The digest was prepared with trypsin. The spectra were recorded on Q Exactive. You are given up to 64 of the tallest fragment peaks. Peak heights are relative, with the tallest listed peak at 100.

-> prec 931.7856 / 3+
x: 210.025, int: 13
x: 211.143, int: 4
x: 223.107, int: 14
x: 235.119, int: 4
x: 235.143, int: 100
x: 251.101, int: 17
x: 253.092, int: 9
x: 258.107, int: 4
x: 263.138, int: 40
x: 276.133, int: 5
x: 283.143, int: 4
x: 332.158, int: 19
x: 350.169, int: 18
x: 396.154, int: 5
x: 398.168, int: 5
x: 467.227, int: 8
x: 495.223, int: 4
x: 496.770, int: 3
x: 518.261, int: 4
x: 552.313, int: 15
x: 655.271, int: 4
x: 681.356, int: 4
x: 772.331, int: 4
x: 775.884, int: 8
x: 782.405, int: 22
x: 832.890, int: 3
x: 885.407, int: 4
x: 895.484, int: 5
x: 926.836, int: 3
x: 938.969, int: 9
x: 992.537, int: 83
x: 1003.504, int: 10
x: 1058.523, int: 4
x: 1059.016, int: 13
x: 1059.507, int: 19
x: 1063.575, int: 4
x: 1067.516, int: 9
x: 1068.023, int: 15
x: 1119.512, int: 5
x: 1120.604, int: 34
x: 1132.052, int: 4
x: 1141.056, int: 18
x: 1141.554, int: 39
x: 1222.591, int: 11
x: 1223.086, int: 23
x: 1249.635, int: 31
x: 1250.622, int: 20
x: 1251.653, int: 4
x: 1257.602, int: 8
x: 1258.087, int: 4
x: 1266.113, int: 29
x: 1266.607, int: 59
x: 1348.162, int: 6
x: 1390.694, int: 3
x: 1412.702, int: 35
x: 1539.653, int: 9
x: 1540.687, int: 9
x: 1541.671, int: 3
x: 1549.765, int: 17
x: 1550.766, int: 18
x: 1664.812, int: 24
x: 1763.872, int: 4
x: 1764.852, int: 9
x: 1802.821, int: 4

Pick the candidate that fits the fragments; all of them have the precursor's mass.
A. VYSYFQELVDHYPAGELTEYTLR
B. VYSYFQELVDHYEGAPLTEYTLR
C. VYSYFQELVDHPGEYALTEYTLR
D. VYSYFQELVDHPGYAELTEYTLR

VYSYFQELVDHYEGAPLTEYTLR (B). Matched b and y ions per candidate: 19 for A, 22 for B, 17 for C and 18 for D.

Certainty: 99%
Assignments: 552.313 (y4), 681.356 (y5), 782.405 (y6), 895.484 (y7), 992.537 (y8), 496.770 (y8++), 1063.575 (y9), 1120.604 (y10), 1249.635 (y11), 1412.702 (y12), 1549.765 (y13), 1664.812 (y14), 832.890 (y14++), 1763.872 (y15), 938.969 (y16++), 1003.504 (y17++), 1067.516 (y18++), 1141.056 (y19++), 1222.591 (y20++), 1266.113 (y21++), 263.138 (b2), 350.169 (b3), 1058.523 (y18-H2O++), 1059.016 (y18-NH3++), 1132.052 (y19-H2O++), 1257.602 (y21-NH3++), 332.158 (b3-H2O), 495.223 (b4-H2O), 235.143 (a2), 211.143 (int PL), 223.107 (int YS-CO), 251.101 (int YS), 253.092 (int DH), 258.107 (int QE), 276.133 (int FQ), 398.168 (int SYF), 518.261 (int FQEL), 1068.023 (y18++ 13C), 1141.554 (y19++ 13C), 1223.086 (y20++ 13C), 1266.607 (y21++ 13C), 1550.766 (y13 13C)